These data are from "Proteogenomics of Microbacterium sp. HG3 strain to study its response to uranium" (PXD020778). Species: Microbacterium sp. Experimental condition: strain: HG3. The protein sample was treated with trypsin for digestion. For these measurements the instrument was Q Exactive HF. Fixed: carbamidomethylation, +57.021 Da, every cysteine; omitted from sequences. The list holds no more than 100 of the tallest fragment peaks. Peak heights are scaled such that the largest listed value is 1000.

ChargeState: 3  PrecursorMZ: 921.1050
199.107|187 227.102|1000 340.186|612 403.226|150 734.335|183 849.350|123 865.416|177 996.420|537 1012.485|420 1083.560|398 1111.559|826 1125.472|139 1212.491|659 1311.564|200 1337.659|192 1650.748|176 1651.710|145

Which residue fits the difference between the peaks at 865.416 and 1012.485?
Delta = 147.069; match: phenylalanine (F) (residue mass 147.068).

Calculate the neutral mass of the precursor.
The calculation (m/z − 1.00728) × 3 returns 2760.293 Da.

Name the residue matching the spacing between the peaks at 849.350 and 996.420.
Difference 147.070, in line with phenylalanine (F) (residue mass 147.068).

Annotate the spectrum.
403.226 y(3) +VER | 734.335 y(6) +ESD | 849.350 y(7) +D | 996.420 y(8) +F | 1125.472 y(9) +E | 1212.491 y(10) +S | 1311.564 y(11) +V | 1650.748 y(14) +PEI | 340.186 b(5)²⁺ | 865.416 b(7) +EG | 1012.485 b(8) +F | 1111.559 b(9) +V | 1337.659 b(11) +PE | 1083.560 a(9) | 199.107 int. PE-CO | 227.102 int. PE

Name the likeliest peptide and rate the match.
1) FREVFEGFVPEIVSEFDESDVER (0.99)

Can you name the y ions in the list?
y3, y6, y7, y8, y9, y10, y11 and y14.

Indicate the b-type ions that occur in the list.
b5, b7, b8, b9 and b11.

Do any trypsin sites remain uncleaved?
1; cleavage was missed after R2.

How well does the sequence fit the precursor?
Compared with the calculated m/z (921.1046), the error amounts to +0.5 ppm.